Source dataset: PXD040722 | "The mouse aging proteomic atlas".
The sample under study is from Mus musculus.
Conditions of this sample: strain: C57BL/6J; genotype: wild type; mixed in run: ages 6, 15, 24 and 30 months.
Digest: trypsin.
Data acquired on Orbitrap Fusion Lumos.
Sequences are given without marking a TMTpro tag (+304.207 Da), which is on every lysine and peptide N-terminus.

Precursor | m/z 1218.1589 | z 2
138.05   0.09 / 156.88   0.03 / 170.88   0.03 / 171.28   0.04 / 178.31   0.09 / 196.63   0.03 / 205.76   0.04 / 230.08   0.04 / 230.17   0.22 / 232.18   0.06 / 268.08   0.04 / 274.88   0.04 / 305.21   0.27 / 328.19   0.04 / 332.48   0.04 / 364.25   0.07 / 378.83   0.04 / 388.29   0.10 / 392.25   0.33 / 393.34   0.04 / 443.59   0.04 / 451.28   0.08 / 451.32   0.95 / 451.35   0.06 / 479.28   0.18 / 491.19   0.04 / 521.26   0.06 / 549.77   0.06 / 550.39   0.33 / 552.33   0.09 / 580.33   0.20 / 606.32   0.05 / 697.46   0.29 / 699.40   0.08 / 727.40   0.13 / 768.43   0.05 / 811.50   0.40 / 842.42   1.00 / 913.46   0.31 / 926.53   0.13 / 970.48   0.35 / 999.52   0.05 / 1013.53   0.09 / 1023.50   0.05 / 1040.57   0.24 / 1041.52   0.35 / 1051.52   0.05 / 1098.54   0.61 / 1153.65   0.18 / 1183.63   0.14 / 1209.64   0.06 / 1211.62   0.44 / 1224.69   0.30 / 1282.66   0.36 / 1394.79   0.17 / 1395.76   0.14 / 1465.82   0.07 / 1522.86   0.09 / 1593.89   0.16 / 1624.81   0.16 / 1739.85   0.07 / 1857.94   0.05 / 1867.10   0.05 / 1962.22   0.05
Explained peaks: y1 = 451.32, y2 = 550.39, y3 = 697.46, y4 = 811.50, y5 = 926.53, y6 = 1040.57, y7 = 1153.65, y8 = 1224.69, y10 = 1394.79, y11 = 1465.82, y12 = 1522.86, y13 = 1593.89, b1 = 392.25, b2 = 479.28, b3 = 580.33, b4 = 727.40, b5 = 842.42, b6 = 913.46, b7 = 970.48, b8 = 1041.52, b9 = 1098.54, b10 = 1211.62, b11 = 1282.66, b14 = 1624.81, y17-H2O++ = 1013.53, b8-H2O = 1023.50, a1 = 364.25, a2 = 451.28, a3 = 552.33, a4 = 699.40, a10 = 1183.63, p-NH3++ = 1209.64, internal ND = 230.08, internal NDNF = 491.19, tag ion = 305.21
First choice: SSTFDAGAGIALNDNFVK - high
Molecular formula: C96[13C]14H173N23[15N]4O34
Monoisotopic mass: 2434.2989 Da
Error: +1.8 ppm
Share of listed intensity explained: 83%
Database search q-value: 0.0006
Observed mass: 2434.303 Da
Specificity: one end was not made by the enzyme